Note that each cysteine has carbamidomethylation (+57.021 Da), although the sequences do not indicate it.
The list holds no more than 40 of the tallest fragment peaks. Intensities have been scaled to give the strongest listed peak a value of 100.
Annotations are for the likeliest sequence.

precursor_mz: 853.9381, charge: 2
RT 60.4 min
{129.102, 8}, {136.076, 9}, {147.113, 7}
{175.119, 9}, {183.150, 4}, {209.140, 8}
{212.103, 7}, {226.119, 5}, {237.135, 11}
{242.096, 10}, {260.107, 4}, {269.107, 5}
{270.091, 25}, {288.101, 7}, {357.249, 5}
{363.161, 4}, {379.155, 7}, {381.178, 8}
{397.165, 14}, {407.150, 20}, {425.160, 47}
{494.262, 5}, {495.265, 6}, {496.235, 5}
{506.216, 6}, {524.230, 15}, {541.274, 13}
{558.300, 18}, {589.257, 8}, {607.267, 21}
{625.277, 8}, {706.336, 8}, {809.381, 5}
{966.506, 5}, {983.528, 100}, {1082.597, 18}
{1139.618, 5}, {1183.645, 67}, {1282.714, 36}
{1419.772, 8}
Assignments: y9 (983.528), y11 (1183.645), b3 (425.160), y12 (1282.714), b2-H2O (270.091), b5-H2O (607.267), b3-H2O (407.150), y5 (558.300), y10 (1082.597), b4 (524.230), a3 (397.165), y5-NH3 (541.274), int(HV) (237.135), y1 (175.119), y13 (1419.772), b6-H2O (706.336), int(HV-CO) (209.140), b5 (625.277), b2 (288.101), b4-H2O (506.216), int(PQ) (226.119), y9-NH3 (966.506), a4 (496.235), a2 (260.107)
Interpretation: [Delta:H(2)C(2)]-NM[Oxidation]HVTVPTNIPQASR [85%]
Calculated mass: 1705.8570 Da
Error: +2.7 ppm
Share of listed intensity explained: 82%
Backbone bonds with an ion: 7 of 14
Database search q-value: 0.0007
Protein match: Flagellar filament outer layer protein FlaA, putative (TDE_1408, Q73MU9)
Precursor neutral mass: 1705.862 Da
Order taken from the database: N1-M2, P7-I10, P11-S14

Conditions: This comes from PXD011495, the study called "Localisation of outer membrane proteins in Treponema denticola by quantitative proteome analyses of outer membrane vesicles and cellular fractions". The sample material stems from Treponema denticola ATCC 35405. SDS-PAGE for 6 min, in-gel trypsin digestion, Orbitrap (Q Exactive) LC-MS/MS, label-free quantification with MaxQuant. Cleaved with trypsin. The peptide ions were fragmented by HCD; the mass spectrometer was Q Exactive.